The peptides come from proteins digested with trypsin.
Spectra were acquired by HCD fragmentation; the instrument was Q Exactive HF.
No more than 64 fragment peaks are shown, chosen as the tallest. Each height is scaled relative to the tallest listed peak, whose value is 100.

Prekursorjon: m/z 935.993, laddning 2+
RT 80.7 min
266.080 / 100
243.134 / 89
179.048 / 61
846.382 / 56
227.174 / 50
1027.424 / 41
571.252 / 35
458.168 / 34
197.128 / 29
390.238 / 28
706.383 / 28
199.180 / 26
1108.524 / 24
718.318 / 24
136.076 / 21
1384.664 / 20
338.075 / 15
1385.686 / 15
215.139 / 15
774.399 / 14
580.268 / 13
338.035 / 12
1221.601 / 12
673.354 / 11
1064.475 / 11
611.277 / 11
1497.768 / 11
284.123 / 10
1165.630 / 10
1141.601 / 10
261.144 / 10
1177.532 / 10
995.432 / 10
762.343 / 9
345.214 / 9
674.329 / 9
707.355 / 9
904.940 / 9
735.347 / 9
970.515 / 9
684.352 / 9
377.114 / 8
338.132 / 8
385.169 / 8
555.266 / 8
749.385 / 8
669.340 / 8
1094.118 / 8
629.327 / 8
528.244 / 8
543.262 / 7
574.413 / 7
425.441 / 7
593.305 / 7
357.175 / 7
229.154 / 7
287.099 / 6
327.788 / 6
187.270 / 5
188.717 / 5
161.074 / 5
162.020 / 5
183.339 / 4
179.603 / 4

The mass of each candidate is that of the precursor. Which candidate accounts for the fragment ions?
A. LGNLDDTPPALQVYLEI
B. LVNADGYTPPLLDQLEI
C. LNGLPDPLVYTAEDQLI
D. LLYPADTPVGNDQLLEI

Selected: D, LLYPADTPVGNDQLLEI. Matched b and y ion counts: 2 for A, 3 for B, 0 for C and 8 for D.

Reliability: 99%
Peak annotations: imm. Y (136.08) | a2 (199.18) | b2 (227.17) | y2-H2O (243.13) | y2 (261.14) | int(PAD) (284.12) | int(GND) (287.10) | int(DQL) (357.18) | int(PADT) (385.17) | b3 (390.24) | int(PVGNDQ) (611.28) | b6 (673.35) | b7 (774.40) | b9 (970.52) | b13 (1384.66) | b14 (1497.77)